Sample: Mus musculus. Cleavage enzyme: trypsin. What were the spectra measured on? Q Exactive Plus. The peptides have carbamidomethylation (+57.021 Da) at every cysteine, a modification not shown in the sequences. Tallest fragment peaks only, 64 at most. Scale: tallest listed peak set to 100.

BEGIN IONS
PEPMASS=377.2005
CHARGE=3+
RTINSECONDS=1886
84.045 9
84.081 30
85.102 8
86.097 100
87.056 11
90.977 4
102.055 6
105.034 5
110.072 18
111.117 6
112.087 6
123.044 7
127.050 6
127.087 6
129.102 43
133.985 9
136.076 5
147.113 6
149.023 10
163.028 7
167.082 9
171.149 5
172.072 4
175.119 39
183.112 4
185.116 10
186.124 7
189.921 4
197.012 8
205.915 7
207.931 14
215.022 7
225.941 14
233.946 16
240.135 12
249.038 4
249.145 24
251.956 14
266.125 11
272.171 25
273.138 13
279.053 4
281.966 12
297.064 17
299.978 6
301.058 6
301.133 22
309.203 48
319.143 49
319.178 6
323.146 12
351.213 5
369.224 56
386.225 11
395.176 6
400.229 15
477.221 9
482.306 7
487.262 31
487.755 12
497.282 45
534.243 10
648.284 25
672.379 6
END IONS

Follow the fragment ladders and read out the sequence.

Precursor (3+) at m/z 377.2005: neutral mass 1128.580 Da.

With water plus a proton (19.018) as the starting point, the y ladder from the C-terminus reads:
y1 175.119: +156.101 = R
y2 272.171: +97.052 = P
y3 369.224: +97.053 = P
y4 482.306: +113.082 = L/I
Delta (MH+ - last y): 647.28 = residues not identified by this step

Reading the b ions from the N-terminus, with a proton (1.007) as the start:
b2 266.125: +265.118 = a gap that could be H + Q
b3 323.146: +57.021 = G
b5 477.221: +154.075 = a gap that could be G + P
b6 534.243: +57.022 = G
b7 648.284: +114.041 = N

From these steps alone: {265.118}G{154.075}GNLPPR. Read L as L or I.

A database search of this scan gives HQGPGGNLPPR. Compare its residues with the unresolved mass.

HQ weighs 265.117, for the gap of 265.118.
PG weighs 154.074, for the gap of 154.075.
Peptide mass: 1128.579 Da (calculated).

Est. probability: 0.99
Interpreted peaks:
ion	m/z
y1	175.119
y2	272.171
y3	369.224
y3(2+)	185.116
y4	482.306
b2	266.125
b3	323.146
b5	477.221
b6	534.243
b7	648.284
y3-18	351.213
immonium Q-17	84.045
immonium L/I	86.097
immonium N	87.056
immonium H	110.072
immonium R-17	112.087